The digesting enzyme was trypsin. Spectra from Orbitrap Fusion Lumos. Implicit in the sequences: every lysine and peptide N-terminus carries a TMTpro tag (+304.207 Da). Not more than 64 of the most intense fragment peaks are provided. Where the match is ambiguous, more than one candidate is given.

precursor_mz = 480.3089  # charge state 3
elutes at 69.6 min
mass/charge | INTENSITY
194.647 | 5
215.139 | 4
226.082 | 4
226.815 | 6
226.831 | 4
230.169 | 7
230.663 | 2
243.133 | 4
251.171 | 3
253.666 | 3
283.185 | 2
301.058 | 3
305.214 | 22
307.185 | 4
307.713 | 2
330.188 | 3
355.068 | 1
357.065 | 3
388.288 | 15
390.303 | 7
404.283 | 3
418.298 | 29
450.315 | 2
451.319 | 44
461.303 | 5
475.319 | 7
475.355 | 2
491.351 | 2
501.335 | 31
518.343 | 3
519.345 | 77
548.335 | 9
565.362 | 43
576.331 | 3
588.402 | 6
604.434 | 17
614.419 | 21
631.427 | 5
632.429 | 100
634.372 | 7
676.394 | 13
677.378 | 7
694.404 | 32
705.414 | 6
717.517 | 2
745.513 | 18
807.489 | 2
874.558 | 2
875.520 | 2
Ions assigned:
  451.319 y1 +K
  565.362 y2 +N
  283.185 y2(2+)
  694.404 y3 +E
  807.489 y4 +I
  418.298 b1 +I
  519.345 b2 +T
  632.429 b3 +L
  745.513 b4 +I
  874.558 b5 +E
  548.335 y2-17
  676.394 y3-18
  677.378 y3-17
  501.335 b2-18
  614.419 b3-18
  390.303 a1
  491.351 a2
  604.434 a3
  717.517 a4
  215.139 int. TL
  243.133 int. IE
  305.214 intact tag
Putative IDs:
1. ITLIENK | near certain, 98%
Mods: only the fixed ones; Molecular formula: C53[13C]14H117N11[15N]4O18; Theoretical neutral mass: 1437.9052 Da; Mass error: -0.2 ppm; Bonds covered: 6 of 6; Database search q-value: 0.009; Observed mass: 1437.905 Da; Residues whose order the peaks leave open: none